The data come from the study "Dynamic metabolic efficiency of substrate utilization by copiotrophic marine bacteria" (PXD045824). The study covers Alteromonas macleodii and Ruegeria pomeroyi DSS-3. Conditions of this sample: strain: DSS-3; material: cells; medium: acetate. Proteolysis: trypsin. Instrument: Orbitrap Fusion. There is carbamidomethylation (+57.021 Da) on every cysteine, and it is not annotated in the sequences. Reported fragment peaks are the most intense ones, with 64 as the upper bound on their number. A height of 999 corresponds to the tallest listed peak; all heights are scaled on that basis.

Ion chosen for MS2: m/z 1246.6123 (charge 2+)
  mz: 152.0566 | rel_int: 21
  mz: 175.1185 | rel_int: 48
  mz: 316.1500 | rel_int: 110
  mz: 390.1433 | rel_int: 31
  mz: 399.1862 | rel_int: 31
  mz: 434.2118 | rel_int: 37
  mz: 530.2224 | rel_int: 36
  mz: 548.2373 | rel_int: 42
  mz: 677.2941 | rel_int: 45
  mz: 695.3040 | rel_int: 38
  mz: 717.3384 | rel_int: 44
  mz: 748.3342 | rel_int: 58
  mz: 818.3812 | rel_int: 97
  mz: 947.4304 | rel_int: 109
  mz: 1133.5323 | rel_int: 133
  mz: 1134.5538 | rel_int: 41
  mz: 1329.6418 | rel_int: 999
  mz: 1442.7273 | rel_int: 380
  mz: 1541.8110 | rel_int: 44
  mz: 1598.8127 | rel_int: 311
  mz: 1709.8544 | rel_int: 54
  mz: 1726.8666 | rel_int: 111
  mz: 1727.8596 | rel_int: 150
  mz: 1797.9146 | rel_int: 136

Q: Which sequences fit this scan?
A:
1. SDLMTFAQGVLPVSVETGPEQMR [99%]

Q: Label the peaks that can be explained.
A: y1 = 175.12 | y3 = 434.21 | y6 = 717.34 | y7 = 818.38 | y8 = 947.43 | y10 = 1133.53 | y12 = 1329.64 | y13 = 1442.73 | y14 = 1541.81 | y15 = 1598.81 | y16 = 1726.87 | y17 = 1797.91 | b3 = 316.15 | b5 = 548.24 | b6 = 695.30 | y16-NH3 = 1709.85 | b5-H2O = 530.22 | b6-H2O = 677.29 | b7-H2O = 748.33 | y16 isotope = 1727.86

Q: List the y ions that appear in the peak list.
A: y1, y3, y6, y7, y8, y10, y12, y13, y14, y15, y16 and y17.

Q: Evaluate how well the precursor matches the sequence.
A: Against the calculated m/z of 1246.6116, the error is +0.5 ppm.